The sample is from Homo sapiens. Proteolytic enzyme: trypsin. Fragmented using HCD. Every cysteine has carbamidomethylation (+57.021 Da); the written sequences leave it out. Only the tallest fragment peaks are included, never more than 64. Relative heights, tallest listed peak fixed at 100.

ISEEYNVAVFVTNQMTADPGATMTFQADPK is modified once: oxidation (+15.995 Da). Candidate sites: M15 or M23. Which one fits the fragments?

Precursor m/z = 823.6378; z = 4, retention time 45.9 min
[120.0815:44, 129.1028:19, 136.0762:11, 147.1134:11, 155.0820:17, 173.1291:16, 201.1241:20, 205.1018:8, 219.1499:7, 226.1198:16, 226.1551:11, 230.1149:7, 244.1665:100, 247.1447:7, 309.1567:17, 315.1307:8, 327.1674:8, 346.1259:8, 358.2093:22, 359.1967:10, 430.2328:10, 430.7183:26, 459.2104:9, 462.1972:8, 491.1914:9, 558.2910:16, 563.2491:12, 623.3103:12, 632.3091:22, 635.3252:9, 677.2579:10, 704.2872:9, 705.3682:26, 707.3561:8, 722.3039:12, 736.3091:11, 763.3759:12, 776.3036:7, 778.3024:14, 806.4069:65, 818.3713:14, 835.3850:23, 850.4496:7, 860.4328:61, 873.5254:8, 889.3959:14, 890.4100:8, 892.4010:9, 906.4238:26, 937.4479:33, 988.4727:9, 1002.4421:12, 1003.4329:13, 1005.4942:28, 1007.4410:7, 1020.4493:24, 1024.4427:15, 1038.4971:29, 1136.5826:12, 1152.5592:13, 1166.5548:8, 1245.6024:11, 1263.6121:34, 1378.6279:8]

Modification at M15 explains y8 at 937.4479, y9 at 1038.4971 and y12 at 1263.6121; modification at M23 does not. The modification lies on M15, hence ISEEYNVAVFVTNQM(ox)TADPGATMTFQADPK.

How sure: very high
Annotated peaks: 120.0815 (imm. F), 129.1028 (y1-H2O), 136.0762 (imm. Y), 147.1134 (y1), 155.0820 (internal-PG), 173.1291 (a2), 201.1241 (b2), 219.1499 (internal-VF-CO), 226.1198 (internal-PGA), 226.1551 (y2-H2O), 230.1149 (internal-GAT), 244.1665 (y2), 247.1447 (internal-VF), 315.1307 (internal-QAD), 327.1674 (internal-PGAT), 346.1259 (internal-SEE), 359.1967 (y3), 430.2328 (y4), 459.2104 (b4), 462.1972 (internal-FQAD), 491.1914 (internal-TNQM(ox)), 558.2910 (y5), 632.3091 (y12(2+)), 806.4069 (y7), 835.3850 (b7), 889.3959 (b8-NH3), 906.4238 (b8), 937.4479 (y8), 988.4727 (b9-NH3), 1005.4942 (b9), 1038.4971 (y9), 1152.5592 (b10), 1166.5548 (y11), 1245.6024 (y12-H2O), 1263.6121 (y12), 1378.6279 (y13)